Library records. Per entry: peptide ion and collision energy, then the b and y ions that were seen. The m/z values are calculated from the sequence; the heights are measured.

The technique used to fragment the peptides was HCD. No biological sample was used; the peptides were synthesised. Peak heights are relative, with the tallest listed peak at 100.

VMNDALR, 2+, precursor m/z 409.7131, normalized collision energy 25
175.119 3 y1
231.116 11 b2
288.203 1 y2
359.240 10 y3
360.179 5 y6++
474.267 9 y4
588.310 100 y5
719.350 40 y6

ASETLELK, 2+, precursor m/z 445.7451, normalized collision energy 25
147.113 11 y1
159.076 51 b2
260.197 30 y2
288.119 3 b3
366.711 2 y6++
389.167 4 b4
389.239 14 y3
410.227 13 y7++
502.324 20 y4
603.371 76 y5
732.414 100 y6
819.446 51 y7

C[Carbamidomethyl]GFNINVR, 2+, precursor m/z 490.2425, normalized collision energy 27
175.119 19 y1
218.059 59 b2
274.187 12 y2
308.182 2 y5++
365.128 42 b3
381.716 6 y6++
388.230 62 y3
479.171 13 b4
501.314 45 y4
592.255 5 b5
615.357 100 y5
706.298 1 b6
762.426 68 y6
805.366 1 b7
819.447 47 y7

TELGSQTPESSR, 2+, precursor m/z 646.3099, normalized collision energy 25
175.119 2 y1
231.098 95 b2
262.151 4 y2
344.182 28 b3
349.183 8 y3
401.203 11 b4
402.696 1 y7++
446.212 3 y8++
474.723 2 y9++
478.226 2 y4
488.235 6 b5
531.265 100 y10++
575.278 85 y5
595.786 4 y11++
616.294 9 b6
676.326 51 y6
717.341 15 b7
804.385 24 y7
891.417 25 y8
943.437 1 b9
948.438 76 y9
1061.522 41 y10

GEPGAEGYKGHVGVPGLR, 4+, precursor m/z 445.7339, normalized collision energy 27
175.119 2 y1
187.071 16 b2
221.642 18 y4++
345.224 3 y3
417.751 1 y8++
442.277 35 y4
446.262 7 y9++
499.604 7 y15+++
510.309 2 y10++
531.955 100 y16+++
541.346 2 y5
591.841 2 y11++
598.367 15 y6
620.352 6 y12++
684.873 4 y13++
697.436 5 y7
720.391 6 y14++
748.902 16 y15++
891.516 2 y9

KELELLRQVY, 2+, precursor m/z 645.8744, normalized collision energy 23
182.081 7 y1
258.145 5 b2
281.150 4 y2
371.229 6 b3
409.208 2 y3
500.271 7 b4
505.803 14 b8++
555.338 100 b9++
565.309 12 y4
581.827 1 y9++
613.356 7 b5
678.393 11 y5
726.440 7 b6
791.477 11 y6
882.541 4 b7
920.520 12 y7
1010.599 3 b8
1033.604 24 y8
1109.668 2 b9
1162.647 25 y9